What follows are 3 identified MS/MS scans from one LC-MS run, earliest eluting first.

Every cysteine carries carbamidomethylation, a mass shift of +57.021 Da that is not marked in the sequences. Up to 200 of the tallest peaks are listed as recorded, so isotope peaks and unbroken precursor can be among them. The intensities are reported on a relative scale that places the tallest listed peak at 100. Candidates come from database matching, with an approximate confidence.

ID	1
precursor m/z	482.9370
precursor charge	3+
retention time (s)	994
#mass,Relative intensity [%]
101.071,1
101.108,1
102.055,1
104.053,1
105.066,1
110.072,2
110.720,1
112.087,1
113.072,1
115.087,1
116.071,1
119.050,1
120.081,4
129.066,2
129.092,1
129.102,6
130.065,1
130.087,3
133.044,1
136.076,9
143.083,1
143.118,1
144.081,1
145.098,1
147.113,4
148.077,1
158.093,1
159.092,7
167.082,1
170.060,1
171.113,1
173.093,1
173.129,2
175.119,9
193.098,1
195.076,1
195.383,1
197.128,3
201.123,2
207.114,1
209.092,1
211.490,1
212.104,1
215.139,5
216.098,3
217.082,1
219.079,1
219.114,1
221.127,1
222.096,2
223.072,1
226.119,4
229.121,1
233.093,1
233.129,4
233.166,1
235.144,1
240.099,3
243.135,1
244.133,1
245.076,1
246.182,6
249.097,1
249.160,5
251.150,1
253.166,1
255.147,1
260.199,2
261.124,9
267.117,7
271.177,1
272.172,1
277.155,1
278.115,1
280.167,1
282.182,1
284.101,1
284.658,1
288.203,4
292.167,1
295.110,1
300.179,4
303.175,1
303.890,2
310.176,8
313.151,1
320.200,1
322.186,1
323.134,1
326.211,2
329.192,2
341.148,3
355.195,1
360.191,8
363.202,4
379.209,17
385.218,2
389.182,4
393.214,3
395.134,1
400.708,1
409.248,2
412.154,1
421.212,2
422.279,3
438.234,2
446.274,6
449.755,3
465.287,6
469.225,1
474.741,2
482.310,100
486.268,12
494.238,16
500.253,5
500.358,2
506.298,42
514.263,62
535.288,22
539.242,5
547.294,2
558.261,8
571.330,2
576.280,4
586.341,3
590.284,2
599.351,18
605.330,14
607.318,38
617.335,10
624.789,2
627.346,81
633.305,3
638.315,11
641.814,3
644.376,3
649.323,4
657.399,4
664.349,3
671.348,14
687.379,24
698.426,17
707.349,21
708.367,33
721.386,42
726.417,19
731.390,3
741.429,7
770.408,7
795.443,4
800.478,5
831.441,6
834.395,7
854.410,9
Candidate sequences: {"IRDELVSQPYVK": "99%"}
From protein: 3-phosphoshikimate 1-carboxyvinyltransferase (PPAR00522_LOCUS12681, A0A7S0YHR7) | Residues: 246-257
Ion assignments: 101.071: Imm-Q, 101.108: Imm-K, 102.055: Imm-E, 112.087: Imm-R-NH3, 129.102: y1-H2O, 130.087: y1-NH3, 136.076: Imm-Y, 147.113: y1, 246.182: y2, 253.166: b2-NH3, 313.151: int. SQP, 355.195: b6-NH3²⁺, 360.191: int. PYV, 385.218: b3, 389.182: int. QPY, 409.248: y3, 486.268: a4, 506.298: y4, 514.263: b4, 599.351: a5, 617.335: y5-NH3, 627.346: b5, 721.386: y6, 726.417: b6, 795.443: b7-H2O

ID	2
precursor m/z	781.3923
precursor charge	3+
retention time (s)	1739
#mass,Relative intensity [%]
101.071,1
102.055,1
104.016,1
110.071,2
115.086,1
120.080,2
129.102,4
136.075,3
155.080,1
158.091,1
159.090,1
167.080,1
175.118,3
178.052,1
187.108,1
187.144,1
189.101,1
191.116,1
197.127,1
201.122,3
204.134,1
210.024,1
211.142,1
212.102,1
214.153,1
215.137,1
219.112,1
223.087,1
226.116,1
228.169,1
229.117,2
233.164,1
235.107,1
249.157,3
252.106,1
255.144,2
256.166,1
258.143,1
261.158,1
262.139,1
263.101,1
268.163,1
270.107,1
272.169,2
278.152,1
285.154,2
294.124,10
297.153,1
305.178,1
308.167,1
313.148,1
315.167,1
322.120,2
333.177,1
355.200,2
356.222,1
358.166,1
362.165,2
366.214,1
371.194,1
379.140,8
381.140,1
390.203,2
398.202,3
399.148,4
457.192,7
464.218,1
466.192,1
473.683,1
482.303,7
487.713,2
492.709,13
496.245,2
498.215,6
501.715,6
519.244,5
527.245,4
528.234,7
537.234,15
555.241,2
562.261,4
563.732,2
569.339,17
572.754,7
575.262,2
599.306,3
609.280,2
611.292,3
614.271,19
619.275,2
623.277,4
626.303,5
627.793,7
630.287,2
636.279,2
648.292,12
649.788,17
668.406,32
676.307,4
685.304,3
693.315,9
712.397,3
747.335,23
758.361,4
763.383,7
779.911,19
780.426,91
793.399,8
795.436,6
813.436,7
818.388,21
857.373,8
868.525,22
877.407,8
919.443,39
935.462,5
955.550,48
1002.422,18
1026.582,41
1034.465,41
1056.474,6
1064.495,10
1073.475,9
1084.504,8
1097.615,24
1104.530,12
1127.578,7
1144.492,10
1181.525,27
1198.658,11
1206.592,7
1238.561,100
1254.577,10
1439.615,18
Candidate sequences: {"M(ox)DRPSSGPSAAATAASSIVSPLPR": "99%"}
From protein: S1 motif domain-containing protein (PPAR00522_LOCUS8998, A0A7S0YEY3) | Residues: 71-94
Ion assignments: 155.080: int. GP, 158.091: y1-NH3, 175.118: y1, 187.108: int. VS, 201.122: int. SI, 211.142: int. PL, 255.144: y2-NH3, 272.169: y2, 313.148: int. GPSA, 315.167: int. AAAT, 398.202: int. PSAAA, 457.192: b9-H2O²⁺, 466.192: b9²⁺, 482.303: y4, 492.709: b10-H2O²⁺, 498.215: b4-H2O, 501.715: b10²⁺, 528.234: b11-H2O²⁺, 537.234: b11²⁺, 569.339: y5, 572.754: b12²⁺, 614.271: b13-H2O²⁺, 623.277: b13²⁺, 649.788: b14-H2O²⁺, 668.406: y6, 685.304: b15-H2O²⁺, 868.525: y8, 955.550: y9, 1002.422: b10, 1026.582: y10, 1073.475: b11, 1097.615: y11, 1144.492: b12, 1198.658: y12

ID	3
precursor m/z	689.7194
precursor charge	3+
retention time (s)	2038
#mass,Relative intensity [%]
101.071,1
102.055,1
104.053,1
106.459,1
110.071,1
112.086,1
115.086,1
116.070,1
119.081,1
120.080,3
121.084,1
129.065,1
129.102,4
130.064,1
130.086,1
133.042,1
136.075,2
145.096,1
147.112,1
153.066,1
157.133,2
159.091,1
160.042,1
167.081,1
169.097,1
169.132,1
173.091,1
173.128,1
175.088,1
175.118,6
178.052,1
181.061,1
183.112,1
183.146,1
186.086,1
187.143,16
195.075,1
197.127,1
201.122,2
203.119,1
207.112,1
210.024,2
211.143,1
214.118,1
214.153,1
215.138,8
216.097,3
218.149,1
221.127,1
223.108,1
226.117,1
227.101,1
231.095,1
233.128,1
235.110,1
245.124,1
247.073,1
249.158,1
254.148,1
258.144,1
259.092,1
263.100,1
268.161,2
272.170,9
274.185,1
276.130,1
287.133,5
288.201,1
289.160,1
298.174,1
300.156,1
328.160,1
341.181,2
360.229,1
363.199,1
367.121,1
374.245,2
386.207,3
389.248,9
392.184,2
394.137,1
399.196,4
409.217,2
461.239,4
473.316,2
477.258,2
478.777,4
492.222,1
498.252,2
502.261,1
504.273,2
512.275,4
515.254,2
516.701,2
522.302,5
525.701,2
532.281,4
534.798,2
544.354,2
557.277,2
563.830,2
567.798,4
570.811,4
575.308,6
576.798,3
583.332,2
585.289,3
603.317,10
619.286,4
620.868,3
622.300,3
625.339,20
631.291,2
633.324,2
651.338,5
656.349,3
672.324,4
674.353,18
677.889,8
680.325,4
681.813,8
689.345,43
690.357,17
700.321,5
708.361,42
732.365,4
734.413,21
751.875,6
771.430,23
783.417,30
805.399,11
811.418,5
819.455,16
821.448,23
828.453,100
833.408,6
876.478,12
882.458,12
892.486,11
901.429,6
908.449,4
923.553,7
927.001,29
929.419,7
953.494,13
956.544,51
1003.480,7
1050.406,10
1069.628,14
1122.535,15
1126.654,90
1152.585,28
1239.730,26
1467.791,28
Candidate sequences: {"TLTNAVNNLGLKGPVADTLR": "99%"}
From protein: Alpha-1,4 glucan phosphorylase (PPAR00522_LOCUS10682, A0A7S0V133) | Residues: 128-147
Ion assignments: 112.086: Imm-R-NH3, 175.118: y1, 186.086: int. NA, 187.143: a2, 197.127: b2-H2O, 214.118: int. VN, 215.138: b2, 216.097: int. TN, 254.148: int. GPV, 287.133: int. TNA, 288.201: y2, 298.174: b3-H2O, 328.160: int. VNN, 389.248: y3, 399.196: int. NAVN, 478.777: y9²⁺, 504.273: y4, 563.830: y11²⁺, 575.308: y5, 734.413: y14²⁺, 771.430: y7, 811.418: y8-NH3, 819.455: y16²⁺, 828.453: y8, 876.478: y17²⁺, 927.001: y18²⁺, 956.544: y9, 1069.628: y10, 1126.654: y11, 1239.730: y12

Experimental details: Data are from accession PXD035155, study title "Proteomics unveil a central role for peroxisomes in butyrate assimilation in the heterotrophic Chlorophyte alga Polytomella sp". Source species: Polytomella sp. SAG 198.80. Peptides were generated by digestion with trypsin. The mass spectrometer was Q Exactive HF.